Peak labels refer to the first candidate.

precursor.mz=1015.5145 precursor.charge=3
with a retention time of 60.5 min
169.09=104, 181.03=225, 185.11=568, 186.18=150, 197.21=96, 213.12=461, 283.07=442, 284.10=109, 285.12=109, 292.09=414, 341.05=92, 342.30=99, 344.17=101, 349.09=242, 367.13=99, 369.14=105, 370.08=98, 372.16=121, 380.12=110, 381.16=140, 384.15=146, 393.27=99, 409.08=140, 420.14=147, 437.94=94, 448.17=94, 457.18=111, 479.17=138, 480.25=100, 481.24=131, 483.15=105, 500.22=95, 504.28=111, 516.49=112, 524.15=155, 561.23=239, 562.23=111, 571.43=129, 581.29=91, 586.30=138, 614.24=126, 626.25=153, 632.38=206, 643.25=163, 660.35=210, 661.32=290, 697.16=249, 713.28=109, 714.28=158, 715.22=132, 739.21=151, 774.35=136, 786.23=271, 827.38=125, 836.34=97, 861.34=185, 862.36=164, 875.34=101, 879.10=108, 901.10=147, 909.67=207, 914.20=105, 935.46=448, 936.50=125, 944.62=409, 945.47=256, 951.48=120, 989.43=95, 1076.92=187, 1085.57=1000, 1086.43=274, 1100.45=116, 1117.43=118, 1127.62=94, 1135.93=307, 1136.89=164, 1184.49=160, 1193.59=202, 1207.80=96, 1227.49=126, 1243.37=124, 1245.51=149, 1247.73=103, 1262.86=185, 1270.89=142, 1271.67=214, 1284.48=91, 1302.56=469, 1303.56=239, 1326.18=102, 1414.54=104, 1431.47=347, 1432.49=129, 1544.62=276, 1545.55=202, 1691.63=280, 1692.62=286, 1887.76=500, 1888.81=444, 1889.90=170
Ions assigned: {"y3 +KDF": 409.08, "y4 +N[Deamidated]": 524.15, "y5 +H": 661.32, "y7 +SL": 861.34, "y8 +Q": 989.43, "y9 +Q": 1117.43, "y10 +Q": 1245.51, "y11 +G": 1302.56, "y12 +E": 1431.47, "y13 +L": 1544.62, "y14 +F": 1691.63, "y16 +PV": 1887.76, "y16++": 944.62, "y19++ +PGQ": 1085.57, "y23++": 1270.89, "b2 +VI": 213.12, "b4 +YQ": 504.28, "b5 +G": 561.23, "b6 +V": 660.35, "b8 +NT": 875.34, "y9-NH3": 1100.45, "y10-H2O": 1227.49, "y11-H2O": 1284.48, "y12-NH3": 1414.54, "y16-H2O++": 935.46, "a2": 185.11, "y5-H2O or b6-NH3": 643.25, "y6 or b7": 774.35, "y20++ or b21++": 1135.93, "b5 13C": 562.23, "y11 13C": 1303.56, "y12 13C": 1432.49, "y13 13C": 1545.55, "y14 13C": 1692.62, "y16 13C": 1888.81}
Sequence: VIYQGVNTPGQPVFLEGQQQSLHN[Deamidated]KDF (prob. 0.98)
Modified residues: deamidation on N24
Formula: C137H206N36O43
Theoretical neutral mass: 3043.5039 Da
Error: +5.8 ppm
Explained intensity: 49%
Bonds covered: 17 of 26
Observed mass: 3043.522 Da
Stretches of unproven order: V1-I2, Y3-Q4, N7-T8, P9-Q11, P12-V13, S21-L22, K25-F27

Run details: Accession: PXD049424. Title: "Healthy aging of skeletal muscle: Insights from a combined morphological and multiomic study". Sample species: Homo sapiens. Conditions of this sample: material: skeletal muscle biopsy; clinical group: healthy (no neuromuscular disorder); extract: whole tissue protein lysate, tryptic digest. The proteins had been digested by trypsin. Acquisition details: instrument Orbitrap Fusion Lumos, fragmentation HCD. MS2 resolution: low (0.5 m/z tolerance).